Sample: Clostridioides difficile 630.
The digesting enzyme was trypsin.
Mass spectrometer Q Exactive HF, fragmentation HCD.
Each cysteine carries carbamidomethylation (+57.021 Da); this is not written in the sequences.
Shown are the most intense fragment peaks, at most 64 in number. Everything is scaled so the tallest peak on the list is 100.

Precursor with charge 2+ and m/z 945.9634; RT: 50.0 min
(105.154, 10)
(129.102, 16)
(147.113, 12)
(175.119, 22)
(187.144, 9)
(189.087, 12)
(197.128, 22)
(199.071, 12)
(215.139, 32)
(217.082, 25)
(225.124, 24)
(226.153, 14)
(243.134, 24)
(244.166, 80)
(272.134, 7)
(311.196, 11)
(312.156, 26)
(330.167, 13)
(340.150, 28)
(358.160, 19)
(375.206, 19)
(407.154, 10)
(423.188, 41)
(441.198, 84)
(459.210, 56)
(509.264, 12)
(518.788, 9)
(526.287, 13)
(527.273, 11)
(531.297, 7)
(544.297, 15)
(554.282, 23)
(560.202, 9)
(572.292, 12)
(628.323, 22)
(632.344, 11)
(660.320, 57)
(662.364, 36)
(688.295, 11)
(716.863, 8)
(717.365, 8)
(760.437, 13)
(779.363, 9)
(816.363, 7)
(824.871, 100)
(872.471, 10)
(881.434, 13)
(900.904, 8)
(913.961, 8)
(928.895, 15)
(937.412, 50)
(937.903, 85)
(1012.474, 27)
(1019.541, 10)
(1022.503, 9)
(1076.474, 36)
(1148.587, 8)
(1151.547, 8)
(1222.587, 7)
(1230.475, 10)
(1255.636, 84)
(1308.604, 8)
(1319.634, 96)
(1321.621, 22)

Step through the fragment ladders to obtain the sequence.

The precursor sits at m/z 945.9634 with charge 2+, so the neutral mass is 1889.912 Da.

y ladder (C-terminus first), start = water + proton (19.018):
y1 147.113: +128.095 = K
y2 244.166: +97.053 = P
y3 375.206: +131.040 = M
y? 531.297: +156.091 = a gap (could be R, or G + V, in either order)
y? 632.344: +101.047 = T
y? 760.437: +128.093 = K
y? 1022.503: +262.066 = a gap (could be D + M(+15.99), or M + M, in either order)
y? 1151.547: +129.044 = E
y? 1222.587: +71.040 = A
y? 1319.634: +97.047 = P
Spacing between the final y ion and MH+: 571.29 = unidentified residues

We read the b series from the N-terminus, starting from a proton (1.007):
b2 243.134: +242.127 = a gap (could be E + L/I, or K + N, in either order)
b3 358.160: +115.026 = D
b4 459.210: +101.050 = T
b5 572.292: +113.082 = L/I

Partial sequence: {242.127}DTLPAE{262.066}KT{156.091}MPK. Leu and Ile weigh the same, so both are written L.

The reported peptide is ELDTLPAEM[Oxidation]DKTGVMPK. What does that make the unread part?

- EL: calculated 242.127, observed 242.127
- M[Oxidation]D: calculated 262.062, observed 262.066
- GV: calculated 156.090, observed 156.091
Calculated mass 1889.911 Da; observed 1889.912 Da.

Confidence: almost certain
Fragment assignments: y1-H2O at 129.10 | y1 at 147.11 | internal DT-CO at 189.09 | internal DT-H2O at 199.07 | a2 at 215.14 | internal DT at 217.08 | b2-H2O at 225.12 | y2-H2O at 226.15 | b2 at 243.13 | y2 at 244.17 | a3 at 330.17 | b3-H2O at 340.15 | b3 at 358.16 | y3 at 375.21 | b4-H2O at 441.20 | b4 at 459.21 | y5 at 531.30 | a5 at 544.30 | b5-H2O at 554.28 | internal PAEM[Oxidation]D at 560.20 | b5 at 572.29 | y12-CH4SO++ at 628.32 | y6 at 632.34 | y12++ at 660.32 | internal PAEM[Oxidation]DK at 688.30 | y13++ at 716.86 | y13++ isotope at 717.37 | y7 at 760.44 | y16++ at 881.43 | precursor-CH4SO++ at 913.96 | y9 at 1022.50 | y10 at 1151.55 | y11 at 1222.59 | y12-CH4SO at 1255.64 | y12 at 1319.63